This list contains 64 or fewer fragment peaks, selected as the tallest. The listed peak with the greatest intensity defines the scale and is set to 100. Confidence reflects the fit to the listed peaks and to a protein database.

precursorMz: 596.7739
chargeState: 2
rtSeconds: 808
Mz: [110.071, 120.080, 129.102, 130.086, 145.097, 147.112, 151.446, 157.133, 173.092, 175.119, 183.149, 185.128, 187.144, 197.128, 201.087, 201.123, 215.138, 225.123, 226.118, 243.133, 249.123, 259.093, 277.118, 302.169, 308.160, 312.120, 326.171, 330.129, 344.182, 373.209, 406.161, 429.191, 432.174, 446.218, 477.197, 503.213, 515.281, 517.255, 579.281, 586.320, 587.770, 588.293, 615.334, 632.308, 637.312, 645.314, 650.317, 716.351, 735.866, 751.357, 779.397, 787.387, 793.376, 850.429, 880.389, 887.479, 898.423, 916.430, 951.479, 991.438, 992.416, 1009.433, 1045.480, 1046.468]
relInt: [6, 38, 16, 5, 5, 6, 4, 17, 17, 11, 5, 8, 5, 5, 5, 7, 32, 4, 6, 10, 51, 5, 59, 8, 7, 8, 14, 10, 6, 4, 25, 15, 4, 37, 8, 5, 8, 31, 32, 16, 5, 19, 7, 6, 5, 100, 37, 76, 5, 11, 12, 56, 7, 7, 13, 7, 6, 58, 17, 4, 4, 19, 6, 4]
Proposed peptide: FEEAAGAAPC[Propionamide]R
How sure: favoured
Lower-ranked matches: none
Neutral mass: 1191.533 Da
Assignments: y1 at 175.119, y3 at 446.218, y4 at 517.255, y5 at 588.293, y6 at 645.314, y7 at 716.351, y8 at 787.387, y9 at 916.430, y10 at 1045.480, b2 at 277.118, b3 at 406.161, b4 at 477.197, y3-NH3 at 429.191, y9-H2O at 898.423, a2 at 249.123, precursor-H2O²⁺ at 587.770, internal EA-CO at 173.092, internal EA at 201.087, internal EE at 259.093, internal EEA-H2O at 312.120, internal EEA at 330.129, immonium F at 120.080

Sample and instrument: Sample: Homo sapiens. Sample details: strain: HEK-293T; material: cells; genotype: Flag-CDK4 overexpression; treatment: anti-Flag immunoprecipitation; time: 48 h after transfection; extract: Flag M2-agarose pull-down, SDS-PAGE. The proteins were cleaved with trypsin. Instrument and fragmentation method: Orbitrap Fusion Lumos, HCD.